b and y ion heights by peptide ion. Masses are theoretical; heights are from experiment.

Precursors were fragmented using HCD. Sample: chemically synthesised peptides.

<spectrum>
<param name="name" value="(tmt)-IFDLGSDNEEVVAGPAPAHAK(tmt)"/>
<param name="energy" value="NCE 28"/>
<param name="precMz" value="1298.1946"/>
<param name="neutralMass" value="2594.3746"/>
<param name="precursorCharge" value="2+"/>
<mz>343.254 376.276 447.313 490.323 584.372 605.350 718.434 752.462 775.455 862.487 920.552 996.023 1048.610 1075.042 1110.560 1127.071 1147.678 1220.600 1246.747 1349.642 1375.790 1448.711 1504.832 1547.779 1618.816 1675.838 1843.927</mz>
<RelativeIntensity>330 320 400 170 300 999 260 859 150 90 380 180 619 100 90 70 300 280 160 170 90 280 60 250 480 120 70</RelativeIntensity>
<label>"b1" "y1" "y2" "b2" "y3" "b3" "b4" "y5" "b5" "b6" "y7" "y18^2" "y9" "b19^2" "b20^2" "y20^2" "y10" "b9" "y11" "b10" "y12" "b11" "y13" "b12" "b13" "b14" "b16"</label>
</spectrum>

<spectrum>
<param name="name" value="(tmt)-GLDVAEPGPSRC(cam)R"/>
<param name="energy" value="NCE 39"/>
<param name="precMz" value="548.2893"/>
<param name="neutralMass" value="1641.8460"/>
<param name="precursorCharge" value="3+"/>
<mz>175.119 287.192 335.150 338.171 366.682 400.276 415.208 479.730 515.303 564.783 614.371 622.296 675.336 685.408 732.357 734.874 814.451 829.410</mz>
<RelativeIntensity>80 30 20 40 40 40 999 20 420 190 270 20 20 270 20 30 220 60</RelativeIntensity>
<label>"y1" "b1" "y2" "y5^2" "y6^2" "b2" "y7^2" "y8^2" "b3" "y10^2" "b4" "y11^2" "y5" "b5" "y6" "b12^2" "b6" "y7"</label>
</spectrum>

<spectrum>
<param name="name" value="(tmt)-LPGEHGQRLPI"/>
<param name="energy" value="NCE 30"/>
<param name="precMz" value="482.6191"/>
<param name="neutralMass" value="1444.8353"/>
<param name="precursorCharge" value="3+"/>
<mz>229.155 342.239 343.254 382.219 410.743 474.759 475.264 497.328 498.340 503.775 552.301 552.809 609.351 626.371 683.420 820.479</mz>
<RelativeIntensity>509 40 340 629 949 70 60 220 130 20 250 470 390 999 899 70</RelativeIntensity>
<label>"y2" "y3" "b1" "b5^2" "y7^2" "b7^2" "y8^2" "b3" "y4" "y9^2" "y10^2" "b8^2" "b9^2" "b4" "y6" "y7"</label>
</spectrum>

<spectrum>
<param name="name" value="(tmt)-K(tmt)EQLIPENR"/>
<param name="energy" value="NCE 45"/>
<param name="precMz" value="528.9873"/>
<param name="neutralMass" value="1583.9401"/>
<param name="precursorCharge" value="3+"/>
<mz>175.119 289.162 294.218 358.739 418.204 422.768 479.310 515.257 535.852 628.341 716.471 741.425 844.529 869.484 957.613 998.527 1070.697</mz>
<RelativeIntensity>579 569 50 380 40 999 500 450 150 90 60 80 110 90 60 80 10</RelativeIntensity>
<label>"y1" "y2" "b1^2" "b2^2" "y3" "b3^2" "b4^2" "y4" "b5^2" "y5" "b2" "y6" "b3" "y7" "b4" "y8" "b5"</label>
</spectrum>